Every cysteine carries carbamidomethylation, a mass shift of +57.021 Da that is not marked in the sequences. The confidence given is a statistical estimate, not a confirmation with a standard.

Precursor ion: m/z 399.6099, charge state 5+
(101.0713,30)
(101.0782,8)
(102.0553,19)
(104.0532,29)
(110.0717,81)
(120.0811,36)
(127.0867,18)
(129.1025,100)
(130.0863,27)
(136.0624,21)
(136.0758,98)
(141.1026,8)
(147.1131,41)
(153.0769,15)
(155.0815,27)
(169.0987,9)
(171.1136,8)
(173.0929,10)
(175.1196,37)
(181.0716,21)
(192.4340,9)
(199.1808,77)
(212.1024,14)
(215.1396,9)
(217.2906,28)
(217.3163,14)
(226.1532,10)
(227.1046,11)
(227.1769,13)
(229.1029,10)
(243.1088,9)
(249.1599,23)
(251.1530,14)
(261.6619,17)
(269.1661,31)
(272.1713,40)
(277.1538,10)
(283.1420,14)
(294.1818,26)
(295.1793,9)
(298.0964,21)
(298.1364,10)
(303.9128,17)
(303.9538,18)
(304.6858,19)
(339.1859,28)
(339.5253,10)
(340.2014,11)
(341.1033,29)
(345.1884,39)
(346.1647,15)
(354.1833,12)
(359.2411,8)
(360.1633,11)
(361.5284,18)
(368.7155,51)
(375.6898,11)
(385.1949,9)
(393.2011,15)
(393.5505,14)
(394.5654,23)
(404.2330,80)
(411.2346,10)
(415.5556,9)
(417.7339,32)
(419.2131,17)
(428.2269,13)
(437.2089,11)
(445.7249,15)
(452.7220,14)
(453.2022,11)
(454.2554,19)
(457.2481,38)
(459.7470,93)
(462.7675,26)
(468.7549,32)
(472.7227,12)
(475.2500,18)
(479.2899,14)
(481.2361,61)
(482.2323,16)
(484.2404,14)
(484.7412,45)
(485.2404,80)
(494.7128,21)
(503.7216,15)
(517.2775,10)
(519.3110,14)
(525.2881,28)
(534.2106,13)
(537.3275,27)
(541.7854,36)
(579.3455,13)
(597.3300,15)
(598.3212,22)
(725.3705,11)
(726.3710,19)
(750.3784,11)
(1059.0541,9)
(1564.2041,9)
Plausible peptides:
  (+43.01)-HCPLKAPGGPEAGAAHKPR (confidence 90%)
PTMs: carbamylation on the N-terminus | Elemental formula: C85H136N30O24S | Mass error: +3.3 ppm | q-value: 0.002 | Neutral mass: 1993.013 Da | Residues the ladder does not order: P3-A6, H16-K17
Interpreted peaks: 459.7470 [y9-H2O++]; 110.0717 [imm H]; 404.2330 [y8++]; 481.2361 [b9++]; 368.7155 [y7++]; 272.1713 [y2]; 345.1884 [y10+++]; 175.1196 [y1]; 468.7549 [y9++]; 269.1661 [y4++]; 341.1033 [b2]; 537.3275 [y4]; 181.0716 [b1]; 304.6858 [y5++]; 102.0553 [imm E]; 153.0769 [a1]; 212.1024 [internal PGG]; 283.1420 [b7+++]; 452.7220 [b8++]; 472.7227 [b9-NH3++]; 750.3784 [b6]; 375.6898 [b6++]; 340.2014 [y6++]; 517.2775 [y10++]; 415.5556 [y13+++]

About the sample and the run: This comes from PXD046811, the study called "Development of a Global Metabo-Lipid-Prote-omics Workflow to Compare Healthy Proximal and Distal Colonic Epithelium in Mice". The biological source of the sample is Mus musculus. The sample: genotype: wild type; health: healthy. Proteolysis: trypsin. Recorded with HCD fragmentation (instrument: Q Exactive HF-X).